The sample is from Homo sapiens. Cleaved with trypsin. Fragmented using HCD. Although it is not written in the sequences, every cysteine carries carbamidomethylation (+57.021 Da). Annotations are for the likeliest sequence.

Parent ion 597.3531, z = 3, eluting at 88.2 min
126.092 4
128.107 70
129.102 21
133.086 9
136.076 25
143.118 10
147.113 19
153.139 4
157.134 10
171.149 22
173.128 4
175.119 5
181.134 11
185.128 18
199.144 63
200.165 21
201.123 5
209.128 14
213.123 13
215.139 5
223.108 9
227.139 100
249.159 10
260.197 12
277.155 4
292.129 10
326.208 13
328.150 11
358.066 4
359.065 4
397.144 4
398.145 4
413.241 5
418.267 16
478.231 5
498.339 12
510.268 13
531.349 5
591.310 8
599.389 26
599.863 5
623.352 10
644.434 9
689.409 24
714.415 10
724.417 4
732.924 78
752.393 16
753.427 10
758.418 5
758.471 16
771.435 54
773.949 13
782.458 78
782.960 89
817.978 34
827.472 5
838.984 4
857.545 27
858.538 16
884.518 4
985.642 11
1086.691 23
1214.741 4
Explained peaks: [(147.113, "y1"), (260.197, "y2"), (418.267, "y4"), (531.349, "y5"), (644.434, "y6"), (758.471, "y7"), (857.545, "y8"), (985.642, "y9"), (1086.691, "y10"), (1214.741, "y11"), (689.409, "y12²⁺"), (732.924, "y13²⁺"), (782.458, "y14²⁺"), (817.978, "y15²⁺"), (227.139, "b2"), (326.208, "b3"), (413.241, "b4"), (129.102, "y1-H2O"), (201.123, "y4-NH3²⁺"), (724.417, "y13-NH3²⁺"), (773.949, "y14-NH3²⁺"), (209.128, "b2-H2O"), (128.107, "a1"), (199.144, "a2"), (157.134, "AI-CO internal"), (185.128, "AI internal"), (292.129, "YQ internal"), (478.231, "VSYQ internal"), (136.076, "Y immonium"), (782.960, "y14²⁺ M+1")]
Best match: (+42.01)-IAVSYQTKVNLLSAIK - 0.99
Modified residues: acetylation on the N-terminus; Theoretical neutral mass: 1789.0349 Da; Cleavages seen: 14 of 15; Protein match: Tumor necrosis factor (TNF, P01375); Residues: 159-174; Organism: Homo sapiens; Neutral mass: 1789.037 Da; Order taken from the database: S13-A14